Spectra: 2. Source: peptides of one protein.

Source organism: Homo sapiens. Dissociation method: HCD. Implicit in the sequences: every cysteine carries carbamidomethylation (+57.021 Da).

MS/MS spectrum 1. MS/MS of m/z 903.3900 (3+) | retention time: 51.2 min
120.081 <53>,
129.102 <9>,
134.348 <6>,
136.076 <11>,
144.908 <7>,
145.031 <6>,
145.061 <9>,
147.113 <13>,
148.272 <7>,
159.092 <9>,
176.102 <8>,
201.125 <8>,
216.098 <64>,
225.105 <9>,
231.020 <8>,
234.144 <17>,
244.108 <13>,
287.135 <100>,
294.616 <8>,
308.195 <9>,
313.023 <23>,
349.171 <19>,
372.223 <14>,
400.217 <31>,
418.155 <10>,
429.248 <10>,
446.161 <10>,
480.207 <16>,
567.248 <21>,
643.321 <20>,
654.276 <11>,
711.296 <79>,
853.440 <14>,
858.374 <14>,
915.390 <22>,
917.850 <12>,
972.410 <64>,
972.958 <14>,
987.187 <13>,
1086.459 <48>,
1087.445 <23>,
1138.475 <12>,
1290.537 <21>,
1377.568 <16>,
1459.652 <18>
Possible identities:
* SGAAIGWGSASNAGSGSGFNGGFGSSMDSK (confidence 99%)
Annotated peaks: 147.113 [y1], 234.144 [y2], 349.171 [y3], 480.207 [y4], 567.248 [y5], 654.276 [y6], 711.296 [y7], 858.374 [y8], 915.390 [y9], 972.410 [y10], 1086.459 [y11], 1290.537 [y13], 1377.568 [y14], 145.061 [b2], 216.098 [b3], 287.135 [b4], 400.217 [b5], 643.321 [b7], 129.102 [y1-H2O], 372.223 [a5], 244.108 [int. GW], 120.081 [Imm-F], 159.092 [Imm-W]

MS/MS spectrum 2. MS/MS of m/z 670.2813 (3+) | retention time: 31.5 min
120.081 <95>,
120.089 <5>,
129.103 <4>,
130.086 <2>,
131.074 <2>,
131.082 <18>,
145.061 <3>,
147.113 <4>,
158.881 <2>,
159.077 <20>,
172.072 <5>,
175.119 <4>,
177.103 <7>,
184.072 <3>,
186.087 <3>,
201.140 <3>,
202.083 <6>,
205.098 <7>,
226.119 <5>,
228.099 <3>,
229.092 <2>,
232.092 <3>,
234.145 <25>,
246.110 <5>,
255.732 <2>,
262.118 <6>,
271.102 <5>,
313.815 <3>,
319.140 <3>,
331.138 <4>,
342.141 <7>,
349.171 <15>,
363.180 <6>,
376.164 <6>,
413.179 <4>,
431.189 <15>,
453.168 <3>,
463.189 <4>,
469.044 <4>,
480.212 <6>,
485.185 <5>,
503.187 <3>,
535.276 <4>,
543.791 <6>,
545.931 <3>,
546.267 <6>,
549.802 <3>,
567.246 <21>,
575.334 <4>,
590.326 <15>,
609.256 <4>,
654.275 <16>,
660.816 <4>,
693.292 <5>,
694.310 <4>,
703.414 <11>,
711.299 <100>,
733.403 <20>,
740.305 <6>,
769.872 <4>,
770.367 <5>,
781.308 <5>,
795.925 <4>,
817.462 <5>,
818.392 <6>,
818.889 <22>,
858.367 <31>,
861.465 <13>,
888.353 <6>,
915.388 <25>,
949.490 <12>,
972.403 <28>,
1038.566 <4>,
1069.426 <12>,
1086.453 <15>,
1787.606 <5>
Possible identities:
* SASNAGSGSGFNGGFGSSMDSK (confidence 99%)
Annotated peaks: 147.113 [y1], 234.145 [y2], 349.171 [y3], 480.212 [y4], 567.246 [y5], 654.275 [y6], 711.299 [y7], 858.367 [y8], 915.388 [y9], 972.403 [y10], 1086.453 [y11], 159.077 [b2], 246.110 [b3], 431.189 [b5], 129.103 [y1-H2O], 130.086 [y1-NH3], 463.189 [y4-NH3], 693.292 [y7-H2O], 1069.426 [y11-NH3], 781.308 [y17-NH3++], 228.099 [b3-H2O], 342.141 [b4-H2O], 413.179 [b5-H2O], 131.082 [a2], 145.061 [int. GS], 172.072 [int. NG], 177.103 [int. GF-CO], 184.072 [int. SN-H2O], 186.087 [int. NA], 202.083 [int. SN], 205.098 [int. GF], 229.092 [int. NGG], 232.092 [int. SGS], 262.118 [int. FN], 319.140 [int. GFN], 376.164 [int. GFNG], 120.081 [Imm-F]

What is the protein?
TAR DNA-binding protein 43 (TARDBP, Q13148).

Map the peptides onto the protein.
SGAAIGWGSASNAGSGSGFNGGFGSSMDSK (379-408), SASNAGSGSGFNGGFGSSMDSK (387-408).

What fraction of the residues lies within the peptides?
The peptides include 30 of the 414 residues of the protein (7%).